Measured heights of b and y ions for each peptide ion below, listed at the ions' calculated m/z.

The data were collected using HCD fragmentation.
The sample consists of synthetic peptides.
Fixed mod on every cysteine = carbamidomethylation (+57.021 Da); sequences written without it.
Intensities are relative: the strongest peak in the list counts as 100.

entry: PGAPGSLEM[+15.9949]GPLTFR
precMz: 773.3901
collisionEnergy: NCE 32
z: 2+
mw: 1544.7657
mz_array: [155.081, 175.119, 226.119, 322.187, 323.171, 380.193, 423.235, 467.225, 580.309, 612.308, 633.372, 660.834, 690.393, 696.353, 709.352, 837.429, 966.471, 1079.555, 1166.587, 1223.609, 1224.593, 1320.662, 1448.720]
intensity_array: [40, 8, 39, 6, 4, 3, 9, 4, 3, 1, 10, 100, 25, 10, 3, 15, 19, 9, 7, 16, 6, 25, 5]
assignment: ["b2", "y1", "b3", "y2", "b4", "b5", "y3", "b6", "b7", "y11(2+)", "y5", "y12(2+)", "y6", "y13(2+)", "b8", "y7", "y8", "y9", "y10", "y11", "b13", "y12", "y14"]

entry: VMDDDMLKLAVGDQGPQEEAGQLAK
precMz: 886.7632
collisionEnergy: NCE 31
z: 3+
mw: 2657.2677
mz_array: [147.113, 218.150, 231.116, 331.234, 516.314, 535.777, 576.197, 587.351, 707.237, 716.394, 845.436, 973.495, 976.526, 1061.501, 1070.548, 1127.569, 1132.538, 1255.628, 1403.655, 1427.676]
intensity_array: [72, 64, 40, 44, 66, 66, 20, 67, 18, 73, 84, 39, 19, 29, 100, 94, 49, 28, 23, 34]
assignment: ["y1", "y2", "b2", "y3", "y5", "y10(2+)", "b5", "y6", "b6", "y7", "y8", "y9", "y19(2+)", "b9", "y10", "y11", "b10", "y12", "b13", "y14"]

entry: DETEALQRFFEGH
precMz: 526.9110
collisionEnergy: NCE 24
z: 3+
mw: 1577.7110
mz_array: [156.077, 213.098, 245.077, 342.141, 346.124, 396.693, 460.722, 472.228, 475.167, 489.209, 517.264, 546.204, 552.783, 617.304, 636.278, 667.828, 732.349, 792.379, 920.437, 1033.521, 1104.558]
intensity_array: [7, 4, 32, 2, 5, 2, 7, 1, 1, 2, 12, 1, 28, 29, 2, 100, 1, 1, 1, 1, 1]
assignment: ["y1", "y2", "b2", "y3", "b3", "y6(2+)", "y7(2+)", "b8(2+)", "b4", "y4", "y8(2+)", "b5", "y9(2+)", "y10(2+)", "y5", "y11(2+)", "y12(2+)", "y6", "y7", "y8", "y9"]

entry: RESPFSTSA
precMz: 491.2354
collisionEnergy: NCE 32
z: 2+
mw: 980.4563
mz_array: [177.087, 235.622, 278.135, 286.151, 309.156, 352.672, 365.167, 373.183, 470.236, 609.288, 617.304, 704.336, 805.384, 892.416]
intensity_array: [90, 19, 10, 5, 9, 8, 2, 26, 12, 2, 100, 75, 66, 12]
assignment: ["y2", "b4(2+)", "y3", "b2", "b5(2+)", "b6(2+)", "y4", "b3", "b4", "y6", "b5", "b6", "b7", "b8"]

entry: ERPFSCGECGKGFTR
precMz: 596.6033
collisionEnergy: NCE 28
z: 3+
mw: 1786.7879
mz_array: [175.119, 276.167, 286.151, 304.679, 309.156, 333.190, 413.205, 417.682, 423.235, 477.727, 480.257, 482.203, 506.237, 530.272, 586.253, 608.352, 617.304, 629.769, 654.777, 665.373, 683.287, 703.303, 751.829, 777.335, 807.345, 825.404, 834.356, 954.446, 963.399, 1011.468, 1123.430, 1180.451]
intensity_array: [18, 5, 48, 6, 4, 23, 100, 7, 9, 5, 99, 8, 17, 13, 12, 22, 14, 18, 11, 51, 10, 9, 99, 15, 13, 43, 29, 7, 52, 12, 13, 15]
assignment: ["y1", "y2", "b2", "y5(2+)", "b5(2+)", "y6(2+)", "y7(2+)", "b7(2+)", "y3", "y8(2+)", "y4", "b8(2+)", "y9(2+)", "b4", "y10(2+)", "y5", "b5", "y11(2+)", "b11(2+)", "y6", "b12(2+)", "y12(2+)", "y13(2+)", "b6", "b14(2+)", "y7", "b7", "y8", "b8", "y9", "b9", "b10"]

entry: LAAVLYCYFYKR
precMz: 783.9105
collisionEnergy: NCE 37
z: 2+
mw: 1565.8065
mz_array: [175.119, 185.128, 256.166, 303.214, 355.234, 466.277, 468.318, 468.723, 550.255, 606.797, 613.346, 691.850, 776.409, 936.440, 1099.503, 1212.587, 1311.655, 1382.693, 1453.730]
intensity_array: [44, 100, 98, 8, 19, 11, 1, 6, 7, 6, 17, 1, 24, 55, 89, 71, 13, 14, 4]
assignment: ["y1", "b2", "b3", "y2", "b4", "y3", "b5", "y6(2+)", "y7(2+)", "y8(2+)", "y4", "y10(2+)", "y5", "y6", "y7", "y8", "y9", "y10", "y11"]

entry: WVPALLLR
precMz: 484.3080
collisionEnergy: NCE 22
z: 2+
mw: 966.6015
mz_array: [286.155, 288.203, 341.734, 383.208, 391.268, 401.287, 514.371, 567.329, 585.408, 682.461, 781.529]
intensity_array: [31, 1, 82, 1, 1, 1, 1, 1, 2, 100, 1]
assignment: ["b2", "y2", "y6(2+)", "b3", "y7(2+)", "y3", "y4", "b5", "y5", "y6", "y7"]

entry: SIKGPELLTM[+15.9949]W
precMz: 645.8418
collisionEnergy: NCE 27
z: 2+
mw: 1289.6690
mz_array: [201.123, 205.097, 329.218, 352.133, 363.213, 386.240, 419.755, 453.180, 470.279, 483.293, 543.797, 545.784, 566.264, 612.335, 679.348, 725.419, 838.503, 905.444, 939.551, 962.465, 1086.586, 1090.560]
intensity_array: [20, 60, 7, 100, 2, 8, 6, 81, 17, 2, 13, 4, 26, 19, 12, 46, 76, 6, 53, 26, 63, 53]
assignment: ["b2", "y1", "b3", "y2", "b7(2+)", "b4", "b8(2+)", "y3", "b9(2+)", "b5", "b10(2+)", "y9(2+)", "y4", "b6", "y5", "b7", "b8", "y7", "b9", "y8", "b10", "y9"]

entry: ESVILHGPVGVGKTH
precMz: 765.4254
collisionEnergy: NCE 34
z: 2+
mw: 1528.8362
mz_array: [156.077, 217.082, 257.124, 316.150, 385.219, 417.229, 426.240, 429.234, 442.241, 494.770, 495.274, 541.309, 542.318, 551.312, 598.331, 607.854, 657.388, 679.377, 687.891, 697.399, 700.904, 736.399, 794.452, 833.452, 851.473, 932.520, 988.532, 989.541, 1088.610, 1101.616, 1145.631, 1214.700, 1273.726, 1313.769, 1374.774]
intensity_array: [100, 15, 45, 57, 7, 2, 3, 29, 23, 22, 5, 6, 7, 6, 23, 4, 4, 16, 2, 5, 1, 13, 22, 13, 55, 4, 34, 16, 7, 13, 3, 3, 5, 2, 2]
assignment: ["y1", "b2", "y2", "b3", "y3", "b8(2+)", "y9(2+)", "b4", "y4", "y10(2+)", "b10(2+)", "y5", "b5", "y11(2+)", "y6", "y12(2+)", "y13(2+)", "b6", "b14(2+)", "y7", "y14(2+)", "b7", "y8", "b8", "y9", "b9", "y10", "b10", "b11", "y11", "b12", "y12", "b13", "y13", "b14"]